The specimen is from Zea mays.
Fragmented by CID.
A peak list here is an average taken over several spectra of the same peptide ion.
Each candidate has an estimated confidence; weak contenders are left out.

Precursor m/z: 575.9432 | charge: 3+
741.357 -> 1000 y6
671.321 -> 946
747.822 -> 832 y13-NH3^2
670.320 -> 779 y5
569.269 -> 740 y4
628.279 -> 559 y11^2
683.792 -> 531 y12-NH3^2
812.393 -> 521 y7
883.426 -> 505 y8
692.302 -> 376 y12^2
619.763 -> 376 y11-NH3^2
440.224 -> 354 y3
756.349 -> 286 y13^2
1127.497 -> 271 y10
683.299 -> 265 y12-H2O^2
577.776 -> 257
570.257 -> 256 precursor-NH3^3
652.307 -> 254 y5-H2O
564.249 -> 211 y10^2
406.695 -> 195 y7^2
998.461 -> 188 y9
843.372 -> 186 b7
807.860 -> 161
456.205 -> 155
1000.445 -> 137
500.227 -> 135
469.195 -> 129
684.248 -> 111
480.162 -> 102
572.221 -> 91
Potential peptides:
#1 LTQQQEDAAATEQHR | 99%
Chemical formula: C69H112N24O28 | Stretches of unproven order: L1-T2, Q13-R15